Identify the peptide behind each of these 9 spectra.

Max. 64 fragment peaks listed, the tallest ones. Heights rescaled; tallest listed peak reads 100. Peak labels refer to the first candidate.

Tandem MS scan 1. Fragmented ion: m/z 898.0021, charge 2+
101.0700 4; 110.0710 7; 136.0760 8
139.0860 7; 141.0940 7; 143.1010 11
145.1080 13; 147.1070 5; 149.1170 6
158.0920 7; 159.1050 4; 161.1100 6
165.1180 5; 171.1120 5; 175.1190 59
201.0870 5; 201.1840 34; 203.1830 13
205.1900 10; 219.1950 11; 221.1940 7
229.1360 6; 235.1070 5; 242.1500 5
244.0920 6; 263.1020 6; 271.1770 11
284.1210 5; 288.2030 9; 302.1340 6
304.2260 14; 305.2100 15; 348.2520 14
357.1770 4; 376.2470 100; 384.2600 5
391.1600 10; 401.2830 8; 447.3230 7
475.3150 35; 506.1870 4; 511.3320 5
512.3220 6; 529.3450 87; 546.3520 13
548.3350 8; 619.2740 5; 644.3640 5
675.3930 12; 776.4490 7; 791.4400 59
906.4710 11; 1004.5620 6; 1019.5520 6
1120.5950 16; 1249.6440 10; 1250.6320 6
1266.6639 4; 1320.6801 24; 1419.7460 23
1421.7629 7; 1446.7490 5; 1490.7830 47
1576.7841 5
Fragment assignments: 175.1190 is y1+ +R | 288.2030 is y2+ +I | 401.2830 is y3+ +L | 529.3450 is y4+ +Q | 644.3640 is y5+ +D | 791.4400 is y6+ +F | 906.4710 is y7+ +D | 1019.5520 is y8+ +I | 1120.5950 is y9+ +T | 1249.6440 is y10+ +E | 1320.6801 is y11+ +A | 1419.7460 is y12+ +V | 376.2470 is b1+ +(+304.21)-A | 475.3150 is b2+ +V | 546.3520 is b3+ +A | 675.3930 is b4+ +E | 776.4490 is b5+ +T | 1004.5620 is b7+ +ID | 1266.6639 is b9+ +FD | 158.0920 is y1-NH3+ | 271.1770 is y2-NH3+ | 384.2600 is y3-NH3+ | 511.3320 is y4-H2O+ | 512.3220 is y4-NH3+ | 1490.7830 is b11-NH3+ | 348.2520 is a1+ | 447.3230 is a2+ | 171.1120 is int. VA | 201.0870 is int. AE | 235.1070 is int. DF-CO | 242.1500 is int. QL | 244.0920 is int. DQ | 263.1020 is int. DF | 302.1340 is int. AET | 357.1770 is int. DQL | 391.1600 is int. FDQ | 506.1870 is int. DFDQ | 101.0700 is Imm-Q | 305.2100 is whole tag
Candidate: (+304.21)-AVAETIDFDQLIR, probability 99%

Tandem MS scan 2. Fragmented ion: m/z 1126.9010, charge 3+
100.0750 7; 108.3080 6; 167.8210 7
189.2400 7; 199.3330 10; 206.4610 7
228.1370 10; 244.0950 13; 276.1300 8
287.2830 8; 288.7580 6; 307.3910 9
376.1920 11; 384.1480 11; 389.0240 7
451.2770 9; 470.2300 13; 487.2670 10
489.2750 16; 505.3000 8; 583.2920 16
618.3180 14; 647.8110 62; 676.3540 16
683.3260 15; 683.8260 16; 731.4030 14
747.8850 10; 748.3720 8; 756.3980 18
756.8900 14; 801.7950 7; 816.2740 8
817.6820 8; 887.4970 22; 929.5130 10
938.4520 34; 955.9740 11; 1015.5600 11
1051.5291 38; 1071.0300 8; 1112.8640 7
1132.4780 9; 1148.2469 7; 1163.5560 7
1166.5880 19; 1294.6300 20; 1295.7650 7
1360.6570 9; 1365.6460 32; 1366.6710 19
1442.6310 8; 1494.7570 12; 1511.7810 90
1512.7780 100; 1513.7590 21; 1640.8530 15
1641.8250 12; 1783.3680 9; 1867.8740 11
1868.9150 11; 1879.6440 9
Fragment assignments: 376.1920 is y3+ +NSR | 489.2750 is y4+ +L | 618.3180 is y5+ +E | 731.4030 is y6+ +I | 887.4970 is y8+ +GV | 1015.5600 is y9+ +Q | 1511.7810 is y14+ | 756.3980 is y14++ | 676.3540 is b3+ +(+304.21)-NQE | 938.4520 is b5+ +FD | 1051.5291 is b6+ +L | 1294.6300 is b8+ +NE | 1365.6460 is b9+ +A | 1494.7570 is y14-NH3+ | 747.8850 is y14-NH3++ | 384.1480 is int. PGND | 1512.7780 is y14+ isotope
Candidate: (+304.21)-NQEFDLNEAFGAVQPGNDLQGVIELNSR, probability 90%

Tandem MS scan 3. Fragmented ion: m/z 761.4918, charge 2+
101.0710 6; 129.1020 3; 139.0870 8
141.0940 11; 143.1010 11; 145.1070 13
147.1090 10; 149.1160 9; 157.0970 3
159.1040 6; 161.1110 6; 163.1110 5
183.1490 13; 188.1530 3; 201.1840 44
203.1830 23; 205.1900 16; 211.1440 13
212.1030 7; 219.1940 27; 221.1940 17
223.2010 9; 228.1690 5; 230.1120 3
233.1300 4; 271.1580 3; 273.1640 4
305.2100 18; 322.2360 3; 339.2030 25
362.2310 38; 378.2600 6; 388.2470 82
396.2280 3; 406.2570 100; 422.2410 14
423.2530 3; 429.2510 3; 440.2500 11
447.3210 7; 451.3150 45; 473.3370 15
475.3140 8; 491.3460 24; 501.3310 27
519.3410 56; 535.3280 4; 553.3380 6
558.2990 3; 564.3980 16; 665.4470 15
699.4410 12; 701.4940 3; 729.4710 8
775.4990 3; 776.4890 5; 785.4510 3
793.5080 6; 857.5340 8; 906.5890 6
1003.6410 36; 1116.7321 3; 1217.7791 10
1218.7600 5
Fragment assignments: 451.3150 is y1+ +K(+304.21) | 564.3980 is y2+ +L | 665.4470 is y3+ +T | 793.5080 is y4+ +Q | 906.5890 is y5+ +L | 1003.6410 is y6+ +P | 1116.7321 is y7+ +I | 406.2570 is b1+ +(+304.21)-T | 519.3410 is b2+ +I | 729.4710 is b4+ +PL | 857.5340 is b5+ +Q | 775.4990 is y4-H2O+ | 388.2470 is y4-H2O++ | 501.3310 is b2-H2O+ | 378.2600 is a1+ | 491.3460 is a2+ | 183.1490 is int. IP-CO | 211.1440 is int. IP | 212.1030 is int. QT-H2O | 230.1120 is int. QT | 339.2030 is int. PLQ | 440.2500 is int. PLQT | 101.0710 is Imm-Q | 305.2100 is whole tag
Candidate: (+304.21)-TIPLQTLK(+304.21), probability 99%

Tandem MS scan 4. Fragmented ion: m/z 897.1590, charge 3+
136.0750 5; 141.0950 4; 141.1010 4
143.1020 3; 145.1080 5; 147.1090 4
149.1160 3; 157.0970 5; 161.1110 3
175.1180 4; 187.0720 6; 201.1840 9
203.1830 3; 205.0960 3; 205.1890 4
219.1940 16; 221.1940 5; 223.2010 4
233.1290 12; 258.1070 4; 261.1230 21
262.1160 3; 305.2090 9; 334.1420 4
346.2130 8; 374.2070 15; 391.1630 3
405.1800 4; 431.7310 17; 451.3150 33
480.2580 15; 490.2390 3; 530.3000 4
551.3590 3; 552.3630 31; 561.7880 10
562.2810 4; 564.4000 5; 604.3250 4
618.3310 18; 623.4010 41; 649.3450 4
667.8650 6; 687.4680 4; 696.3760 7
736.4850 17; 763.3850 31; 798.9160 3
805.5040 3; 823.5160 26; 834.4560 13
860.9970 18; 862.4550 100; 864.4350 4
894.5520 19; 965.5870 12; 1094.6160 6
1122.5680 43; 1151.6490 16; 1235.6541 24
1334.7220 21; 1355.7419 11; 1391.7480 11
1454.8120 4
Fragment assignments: 451.3150 is y1+ +K(+304.21) | 552.3630 is y2+ +T | 623.4010 is y3+ +A | 736.4850 is y4+ +L | 823.5160 is y5+ +S | 894.5520 is y6+ +A | 965.5870 is y7+ +A | 1151.6490 is y9+ +GE | 1355.7419 is y11+ +GF | 1454.8120 is y12+ +V | 649.3450 is b4+ | 763.3850 is b5+ +N | 862.4550 is b6+ +V | 1122.5680 is b8+ +PY | 1235.6541 is b9+ +I | 1334.7220 is b10+ +V | 1391.7480 is b11+ +G | 805.5040 is y5-H2O+ | 834.4560 is a6+ | 157.0970 is int. VG | 187.0720 is int. GE | 205.0960 is int. GF | 233.1290 is int. PY-CO | 258.1070 is int. GEA | 261.1230 is int. PY | 262.1160 is int. GFG | 374.2070 is int. PYI | 391.1630 is int. GFGE | 136.0750 is Imm-Y | 305.2090 is whole tag
Candidate: (+304.21)-GGTENVPYIVGFGEAASLATK(+304.21), probability 99%

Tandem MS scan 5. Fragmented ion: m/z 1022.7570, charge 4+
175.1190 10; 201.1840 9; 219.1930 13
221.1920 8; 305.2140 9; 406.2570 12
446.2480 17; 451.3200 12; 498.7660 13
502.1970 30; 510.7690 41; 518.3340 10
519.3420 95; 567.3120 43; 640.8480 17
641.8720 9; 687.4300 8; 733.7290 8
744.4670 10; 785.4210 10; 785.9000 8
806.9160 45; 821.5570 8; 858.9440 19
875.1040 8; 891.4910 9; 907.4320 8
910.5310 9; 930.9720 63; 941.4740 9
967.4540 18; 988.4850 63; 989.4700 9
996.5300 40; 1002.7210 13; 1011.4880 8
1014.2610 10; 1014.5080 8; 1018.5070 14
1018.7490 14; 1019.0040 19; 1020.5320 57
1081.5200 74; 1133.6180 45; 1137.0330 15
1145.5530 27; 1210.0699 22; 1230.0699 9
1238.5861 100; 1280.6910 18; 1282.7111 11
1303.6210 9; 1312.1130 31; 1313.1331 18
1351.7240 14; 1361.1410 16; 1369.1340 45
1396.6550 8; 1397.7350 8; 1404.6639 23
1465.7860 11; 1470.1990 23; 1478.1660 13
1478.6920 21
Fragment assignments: 175.1190 is y1+ +R | 821.5570 is y4+ +K(+304.21)LT | 641.8720 is y8++ | 785.4210 is y11++ +GDD | 858.9440 is y12++ +F | 930.9720 is y14++ +GS | 988.4850 is y15++ +D | 1081.5200 is y16++ +W | 1145.5530 is y17++ +Q | 1210.0699 is y18++ +E | 1238.5861 is y19++ +G | 1312.1130 is y20++ +F | 1369.1340 is y21++ +N | 1404.6639 is y22++ +A | 406.2570 is b1+ +(+304.21)-T | 519.3420 is b2+ +I | 687.4300 is b4+ +PA | 744.4670 is b5+ +G | 891.4910 is b6+ +M(+15.99) | 1020.5320 is b7+ +E | 1133.6180 is b8+ +L | 1280.6910 is b9+ +F | 1351.7240 is b10+ +A | 1465.7860 is b11+ +N | 1137.0330 is y17-NH3++ | 1230.0699 is y19-NH3++ | 1303.6210 is y20-NH3++ | 1018.5070 is prec-NH3++++ | 502.1970 is int. PAGM(+15.99)E | 305.2140 is whole tag | 1018.7490 is prec-NH3++++ isotope | 1019.0040 is prec-NH3++++ 2nd isotope
Candidate: (+304.21)-TIPAGM(+15.99)ELFANFGEQWDGSFGDDAFQDK(+304.21)LTR, probability 99%

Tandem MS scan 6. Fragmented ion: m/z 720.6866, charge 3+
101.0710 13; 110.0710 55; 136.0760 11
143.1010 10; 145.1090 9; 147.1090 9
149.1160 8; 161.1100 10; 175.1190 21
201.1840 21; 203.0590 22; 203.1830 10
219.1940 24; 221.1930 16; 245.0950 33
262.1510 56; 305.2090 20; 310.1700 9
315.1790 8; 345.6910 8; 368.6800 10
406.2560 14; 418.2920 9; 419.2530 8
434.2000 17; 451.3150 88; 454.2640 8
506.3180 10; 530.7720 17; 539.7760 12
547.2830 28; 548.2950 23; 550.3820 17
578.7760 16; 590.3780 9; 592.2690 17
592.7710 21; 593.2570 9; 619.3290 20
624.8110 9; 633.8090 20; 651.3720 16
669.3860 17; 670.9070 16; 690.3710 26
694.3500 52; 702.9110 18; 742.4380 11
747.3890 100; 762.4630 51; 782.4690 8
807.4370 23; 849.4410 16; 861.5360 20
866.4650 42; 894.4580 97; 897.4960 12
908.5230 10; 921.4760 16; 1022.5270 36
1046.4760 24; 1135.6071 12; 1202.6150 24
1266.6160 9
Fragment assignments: 175.1190 is y1+ +R | 262.1510 is y2+ +S | 434.2000 is y4+ +GD | 547.2830 is y5+ +I | 694.3500 is y6+ +F | 807.4370 is y7+ +L | 921.4760 is y8+ +N | 1022.5270 is y9+ +T | 1266.6160 is y11+ +PM(+15.99) | 633.8090 is y11++ | 419.2530 is b1+ +(+304.21)-N | 548.2950 is b2+ +E | 619.3290 is b3+ +A | 690.3710 is b4+ +A | 747.3890 is b5+ +G | 894.4580 is b6+ +F | 1202.6150 is y11-CH4SO+ | 624.8110 is y11-H2O++ | 866.4650 is a6+
Candidate: (+304.21)-NEAAGFPM(+15.99)TNLFIGDSR, probability 90%

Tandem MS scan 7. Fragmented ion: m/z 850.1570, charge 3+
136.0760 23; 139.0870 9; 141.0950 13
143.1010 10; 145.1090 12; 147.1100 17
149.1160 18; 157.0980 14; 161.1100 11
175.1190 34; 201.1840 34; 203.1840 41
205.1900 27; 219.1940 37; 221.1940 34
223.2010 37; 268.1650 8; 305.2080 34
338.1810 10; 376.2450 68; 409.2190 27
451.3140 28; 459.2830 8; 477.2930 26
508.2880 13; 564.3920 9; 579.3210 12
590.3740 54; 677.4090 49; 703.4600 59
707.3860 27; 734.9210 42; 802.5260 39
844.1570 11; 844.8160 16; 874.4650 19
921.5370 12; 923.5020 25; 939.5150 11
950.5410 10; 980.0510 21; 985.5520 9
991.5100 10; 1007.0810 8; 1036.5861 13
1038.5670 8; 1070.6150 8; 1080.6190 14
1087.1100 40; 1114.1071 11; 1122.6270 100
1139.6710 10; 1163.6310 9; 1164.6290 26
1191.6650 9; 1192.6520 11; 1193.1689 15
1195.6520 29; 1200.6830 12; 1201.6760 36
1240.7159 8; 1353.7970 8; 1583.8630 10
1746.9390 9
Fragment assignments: 175.1190 is y1+ +R | 338.1810 is y2+ +Y | 409.2190 is y3+ +A | 508.2880 is y4+ +V | 579.3210 is y5+ +A | 707.3860 is y6+ +Q | 1139.6710 is y7+ +K(+304.21) | 1240.7159 is y8+ +T | 1353.7970 is y9+ +L | 677.4090 is y9++ | 734.9210 is y10++ +D | 1583.8630 is y11+ +D | 1746.9390 is y12+ +Y | 923.5020 is y13++ +V | 980.0510 is y14++ +I | 1036.5861 is y15++ +L | 1087.1100 is y16++ +T | 376.2450 is b1+ +(+304.21)-A | 477.2930 is b2+ +T | 590.3740 is b3+ +L | 703.4600 is b4+ +I | 802.5260 is b5+ +V | 1080.6190 is b7+ +YD | 1195.6520 is b8+ +D | 921.5370 is b11++ +LTK(+304.21) | 1070.6150 is b14++ +QAV | 459.2830 is b2-H2O+ | 844.1570 is prec-H2O+++ | 136.0760 is Imm-Y
Candidate: (+304.21)-ATLIVYDDLTK(+304.21)QAVAYR, probability 99%

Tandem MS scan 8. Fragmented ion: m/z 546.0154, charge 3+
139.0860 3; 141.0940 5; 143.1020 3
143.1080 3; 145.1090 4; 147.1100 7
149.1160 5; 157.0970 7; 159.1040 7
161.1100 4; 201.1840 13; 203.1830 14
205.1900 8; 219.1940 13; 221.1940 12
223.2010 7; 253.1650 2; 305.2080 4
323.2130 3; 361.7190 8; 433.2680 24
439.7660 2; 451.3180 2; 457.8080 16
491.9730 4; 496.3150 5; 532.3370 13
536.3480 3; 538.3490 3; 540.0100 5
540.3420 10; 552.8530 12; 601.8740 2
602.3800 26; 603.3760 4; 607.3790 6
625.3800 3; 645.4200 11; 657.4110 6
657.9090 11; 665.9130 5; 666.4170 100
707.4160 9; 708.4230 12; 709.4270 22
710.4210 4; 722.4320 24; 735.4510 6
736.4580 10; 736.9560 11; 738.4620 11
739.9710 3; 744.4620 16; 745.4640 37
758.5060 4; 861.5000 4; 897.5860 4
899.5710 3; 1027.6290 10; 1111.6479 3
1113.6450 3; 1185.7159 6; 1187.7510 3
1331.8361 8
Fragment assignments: 451.3180 is y1+ +K(+304.21) | 538.3490 is y2+ +S | 625.3800 is y3+ +S | 722.4320 is y4+ +P | 361.7190 is y4++ | 439.7660 is y5++ +R | 496.3150 is y6++ +I | 552.8530 is y7++ +L | 602.3800 is y8++ +V | 433.2680 is b1+ +(+304.21)-Q | 532.3370 is b2+ +V | 645.4200 is b3+ +L | 758.5060 is b4+ +I | 457.8080 is b5++ +R | 1185.7159 is b8+ +PSS | 607.3790 is y3-H2O+ | 861.5000 is y5-NH3+ | 897.5860 is b5-NH3+ | 540.0100 is prec-H2O+++ | 540.3420 is prec-NH3+++
Candidate: (+304.21)-QVLIRPSSK(+304.21), probability 99%

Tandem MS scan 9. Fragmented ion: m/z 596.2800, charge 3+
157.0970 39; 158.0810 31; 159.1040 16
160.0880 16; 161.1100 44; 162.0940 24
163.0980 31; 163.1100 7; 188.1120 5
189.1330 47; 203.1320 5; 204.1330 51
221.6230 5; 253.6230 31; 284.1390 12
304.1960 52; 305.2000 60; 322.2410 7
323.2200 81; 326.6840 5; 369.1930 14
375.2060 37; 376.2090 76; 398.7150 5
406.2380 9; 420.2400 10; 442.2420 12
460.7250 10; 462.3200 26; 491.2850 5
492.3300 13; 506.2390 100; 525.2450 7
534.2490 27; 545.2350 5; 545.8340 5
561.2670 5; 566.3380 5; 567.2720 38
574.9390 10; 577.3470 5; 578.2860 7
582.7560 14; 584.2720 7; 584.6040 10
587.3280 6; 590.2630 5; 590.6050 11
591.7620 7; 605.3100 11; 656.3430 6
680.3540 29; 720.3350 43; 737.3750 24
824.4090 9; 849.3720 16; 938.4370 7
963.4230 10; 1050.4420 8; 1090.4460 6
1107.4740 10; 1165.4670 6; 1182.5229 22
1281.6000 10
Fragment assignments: 506.2390 is y4+ | 253.6230 is y4++ | 605.3100 is y5+ +V | 720.3350 is y6+ +D | 849.3720 is y7+ +E | 963.4230 is y8+ +N | 1050.4420 is y9+ +S | 1107.4740 is y10+ +G | 420.2400 is b1+ +(+304.21)-D | 567.2720 is b2+ +M(+15.99) | 680.3540 is b3+ +I | 737.3750 is b4+ +G | 824.4090 is b5+ +S | 938.4370 is b6+ +N | 1182.5229 is b8+ +ED | 1281.6000 is b9+ +V | 442.2420 is y4-CH4SO+ | 221.6230 is y4-CH4SO++ | 1090.4460 is y10-NH3+ | 545.2350 is y10-H2O++ | 590.6050 is prec-NH3+++
Candidate: (+304.21)-DM(+15.99)IGSNEDVPM(+15.99)SR, probability 99%

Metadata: The sample was sourced from Phaeodactylum tricornutum. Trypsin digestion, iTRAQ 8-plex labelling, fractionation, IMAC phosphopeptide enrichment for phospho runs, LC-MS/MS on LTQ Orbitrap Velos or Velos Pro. The peptides result from digestion with trypsin. Instrument for these spectra: LTQ Orbitrap Velos.